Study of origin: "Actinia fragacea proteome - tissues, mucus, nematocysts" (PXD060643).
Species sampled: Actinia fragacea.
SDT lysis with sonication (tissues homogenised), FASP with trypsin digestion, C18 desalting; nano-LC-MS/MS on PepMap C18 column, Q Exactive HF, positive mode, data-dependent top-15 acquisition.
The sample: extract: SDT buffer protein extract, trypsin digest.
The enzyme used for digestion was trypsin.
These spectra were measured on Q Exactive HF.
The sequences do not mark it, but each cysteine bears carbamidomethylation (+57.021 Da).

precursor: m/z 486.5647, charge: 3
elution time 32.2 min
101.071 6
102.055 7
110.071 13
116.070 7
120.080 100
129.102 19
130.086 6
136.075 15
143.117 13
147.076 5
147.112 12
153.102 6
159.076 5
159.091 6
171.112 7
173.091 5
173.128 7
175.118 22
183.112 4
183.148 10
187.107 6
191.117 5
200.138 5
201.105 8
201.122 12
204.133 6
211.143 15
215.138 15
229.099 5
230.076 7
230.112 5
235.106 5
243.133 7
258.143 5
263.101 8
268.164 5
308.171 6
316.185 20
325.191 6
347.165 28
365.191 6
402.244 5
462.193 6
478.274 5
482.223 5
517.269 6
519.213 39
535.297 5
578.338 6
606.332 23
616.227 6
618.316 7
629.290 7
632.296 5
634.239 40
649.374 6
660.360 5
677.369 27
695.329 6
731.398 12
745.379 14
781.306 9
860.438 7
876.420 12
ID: GIHGLGAAFDGDGDR - 99%
Modifications: none
Precursor error: +1.9 ppm
Backbone bonds with an ion: 12 of 14
Source protein: phosphoglucomutase (alpha-D-glucose-1,6-bisphosphate-dependent) (LOC116307973, A0A6P8J8R7)
Residues: 279-293
Order taken from the database: G1-I2, G13-D14
Fragment assignments:
ion	m/z
y1	175.118
y3	347.165
y4	462.193
y5	519.213
y6	634.239
y7	781.306
b2	171.112
b3	308.171
b4	365.191
b5	478.274
b6	535.297
b7	606.332
b8	677.369
y6-H2O	616.227
b2-H2O	153.102
a2	143.117
a7	578.338
a8	649.374
int GDG	230.076
int FD-CO	235.106
int FD	263.101
imm. H	110.071
imm. F	120.080